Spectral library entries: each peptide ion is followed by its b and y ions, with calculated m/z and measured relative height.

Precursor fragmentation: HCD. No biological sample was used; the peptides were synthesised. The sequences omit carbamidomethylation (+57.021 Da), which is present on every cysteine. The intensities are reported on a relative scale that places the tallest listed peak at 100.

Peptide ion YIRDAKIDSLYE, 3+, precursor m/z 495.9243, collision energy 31
> [148.060, 100] = y(1)+
> [277.155, 5] = b(2)+
> [311.124, 31] = y(2)+
> [374.211, 3] = b(6)++
> [430.753, 11] = b(7)++
> [433.256, 4] = b(3)+
> [488.267, 23] = b(8)++
> [531.783, 18] = b(9)++
> [548.283, 8] = b(4)+
> [588.325, 27] = b(10)++
> [619.320, 11] = b(5)+
> [661.851, 2] = y(11)++
> [669.856, 5] = b(11)++
> [747.415, 18] = b(6)+
> [860.499, 9] = b(7)+
> [975.526, 13] = b(8)+
> [1062.558, 5] = b(9)+

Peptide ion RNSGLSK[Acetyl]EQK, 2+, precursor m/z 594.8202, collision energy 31
> [147.113, 28] = y(1)+
> [275.171, 27] = y(2)+
> [404.214, 10] = y(3)+
> [457.738, 5] = b(8)++
> [528.289, 28] = b(5)+
> [574.320, 12] = y(4)+
> [615.321, 17] = b(6)+
> [661.352, 5] = y(5)+
> [785.426, 42] = b(7)+
> [914.469, 100] = b(8)+
> [1032.532, 3] = y(9)+
> [1042.528, 44] = b(9)+

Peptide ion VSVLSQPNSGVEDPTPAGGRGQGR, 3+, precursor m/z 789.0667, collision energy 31
> [175.119, 2] = y(1)+
> [187.108, 12] = b(2)+
> [286.176, 9] = b(3)+
> [344.186, 1] = y(7)++
> [399.260, 4] = b(4)+
> [417.220, 2] = y(4)+
> [428.231, 7] = y(9)++
> [486.292, 1] = b(5)+
> [527.281, 98] = y(11)++
> [584.794, 5] = y(12)++
> [614.351, 2] = b(6)+
> [649.316, 5] = y(13)++
> [698.850, 2] = y(14)++
> [727.361, 8] = y(15)++
> [770.877, 7] = y(16)++
> [827.898, 7] = y(17)++
> [855.454, 4] = y(9)+
> [876.425, 100] = y(18)++
> [940.454, 9] = y(19)++
> [983.970, 42] = y(20)++
> [1040.512, 16] = y(21)++
> [1053.555, 44] = y(11)+
> [1090.046, 3] = y(22)++
> [1133.562, 3] = y(23)++
> [1168.582, 1] = y(12)+

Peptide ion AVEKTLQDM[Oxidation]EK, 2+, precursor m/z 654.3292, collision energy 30
> [147.113, 17] = y(1)+
> [171.113, 66] = b(2)+
> [276.155, 9] = y(2)+
> [300.155, 15] = b(3)+
> [423.191, 25] = y(3)+
> [428.250, 12] = b(4)+
> [443.237, 3] = b(8)++
> [504.755, 42] = y(8)++
> [529.298, 18] = b(5)+
> [538.218, 25] = y(4)+
> [569.276, 58] = y(9)++
> [618.811, 16] = y(10)++
> [642.382, 9] = b(6)+
> [666.276, 26] = y(5)+
> [770.441, 7] = b(7)+
> [779.360, 40] = y(6)+
> [880.408, 100] = y(7)+
> [885.468, 13] = b(8)+
> [1008.503, 34] = y(8)+
> [1032.503, 2] = b(9)+
> [1137.546, 35] = y(9)+
> [1161.546, 6] = b(10)+